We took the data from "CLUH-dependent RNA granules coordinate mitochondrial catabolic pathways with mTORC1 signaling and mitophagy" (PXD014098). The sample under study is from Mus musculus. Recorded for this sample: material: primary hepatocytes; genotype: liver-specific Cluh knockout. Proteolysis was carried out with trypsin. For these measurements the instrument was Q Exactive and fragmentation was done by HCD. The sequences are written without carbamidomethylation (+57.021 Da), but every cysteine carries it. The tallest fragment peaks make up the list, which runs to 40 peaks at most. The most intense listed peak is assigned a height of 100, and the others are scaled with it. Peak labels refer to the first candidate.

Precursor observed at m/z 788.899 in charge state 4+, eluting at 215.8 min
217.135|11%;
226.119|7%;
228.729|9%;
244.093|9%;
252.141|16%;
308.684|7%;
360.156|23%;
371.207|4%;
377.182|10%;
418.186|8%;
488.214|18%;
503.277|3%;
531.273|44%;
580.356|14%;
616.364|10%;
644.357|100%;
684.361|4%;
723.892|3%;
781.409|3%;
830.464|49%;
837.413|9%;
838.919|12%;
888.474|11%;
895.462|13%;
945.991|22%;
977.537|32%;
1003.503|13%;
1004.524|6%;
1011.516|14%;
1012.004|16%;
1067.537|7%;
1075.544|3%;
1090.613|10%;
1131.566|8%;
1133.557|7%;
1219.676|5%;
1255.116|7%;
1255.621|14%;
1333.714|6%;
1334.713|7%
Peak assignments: y7 = 830.464; y8 +F = 977.537; y9 +I = 1090.613; y10 +E = 1219.676; y11 +N = 1333.714; y12(2+) +L = 723.892; y13(2+) +D = 781.409; y14(2+) +D = 838.919; y15(2+) +I = 895.462; y16(2+) +T = 945.991; y17(2+) +M = 1011.516; y18(2+) +Q = 1075.544; y21(2+) +PFD = 1255.116; b3 +M(+15.99)RN = 418.186; b4 +I = 531.273; b5 +I = 644.357; b6(2+) +P = 371.207; b7 +F = 888.474; b8 +D = 1003.503; b9 +Q = 1131.566; b5-64 = 580.356; a4 = 503.277; a5 = 616.364; int. DQ = 244.093; int. PFD = 360.156; int. PFDQ = 488.214; int. PETKLD = 684.361; y21(2+) 13C = 1255.621; y11 13C = 1334.713
Best match: M(+15.99)RNIIPFDQMTIDDLNEIFPETKLDK
Certainty: firm
Modifications: oxidation on M1
Chemical formula: C139H222N34O45S2
Cleavages seen: 17 of 25
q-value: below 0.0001
From protein: ATP synthase peripheral stalk subunit d, mitochondrial (Atp5pd, Q9DCX2)
Residues: 122-147
Neutral mass: 3151.567 Da
Order not fixed by the main ion series: M1-N3, P20-K26